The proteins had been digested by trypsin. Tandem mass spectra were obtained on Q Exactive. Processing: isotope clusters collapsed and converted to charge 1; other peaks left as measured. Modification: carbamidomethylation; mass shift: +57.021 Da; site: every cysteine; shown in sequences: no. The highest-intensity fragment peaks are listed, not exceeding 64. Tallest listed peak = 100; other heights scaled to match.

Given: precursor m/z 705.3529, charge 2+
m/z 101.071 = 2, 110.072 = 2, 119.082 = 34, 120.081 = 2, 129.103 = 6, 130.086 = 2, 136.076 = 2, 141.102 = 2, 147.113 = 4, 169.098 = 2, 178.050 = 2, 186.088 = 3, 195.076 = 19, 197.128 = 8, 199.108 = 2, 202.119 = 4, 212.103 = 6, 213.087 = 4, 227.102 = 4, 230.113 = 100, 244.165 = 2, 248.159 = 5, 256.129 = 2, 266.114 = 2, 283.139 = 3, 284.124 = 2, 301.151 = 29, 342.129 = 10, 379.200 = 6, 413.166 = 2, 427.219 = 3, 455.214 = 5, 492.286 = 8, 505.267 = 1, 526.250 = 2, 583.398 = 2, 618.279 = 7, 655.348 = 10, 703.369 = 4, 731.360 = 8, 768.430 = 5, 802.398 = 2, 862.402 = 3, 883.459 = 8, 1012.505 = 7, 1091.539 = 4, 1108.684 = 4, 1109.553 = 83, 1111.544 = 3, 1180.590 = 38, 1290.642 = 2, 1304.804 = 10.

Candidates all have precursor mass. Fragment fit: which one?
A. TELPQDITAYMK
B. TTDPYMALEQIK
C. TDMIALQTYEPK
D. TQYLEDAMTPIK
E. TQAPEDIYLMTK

E fits best. Matched ions (b and y): 1 for A, 1 for B, 2 for C, 3 for D and 12 for E.

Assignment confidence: confident
Peak annotations: y1+ = 147.113 | y2+ = 248.159 | y3+ = 379.200 | y4+ = 492.286 | y5+ = 655.348 | y6+ = 768.430 | y7+ = 883.459 | y8+ = 1012.505 | y9+ = 1109.553 | y10+ = 1180.590 | b2+ = 230.113 | b3+ = 301.151 | y1-H2O+ = 129.103 | y1-NH3+ = 130.086 | y9-H2O+ = 1091.539 | y11-H2O+ = 1290.642 | b2-H2O+ = 212.103 | b2-NH3+ = 213.087 | b3-H2O+ = 283.139 | b3-NH3+ = 284.124 | a2+ = 202.119 | int AP-CO = 141.102 | int AP = 169.098 | int PE-CO = 199.108 | int PE = 227.102 | int PED = 342.129 | int APED = 413.166 | int PEDI = 455.214 | int DIYL = 505.267 | int PEDIY = 618.279 | int PEDIYL = 731.360 | Imm-Q = 101.071 | Imm-Y = 136.076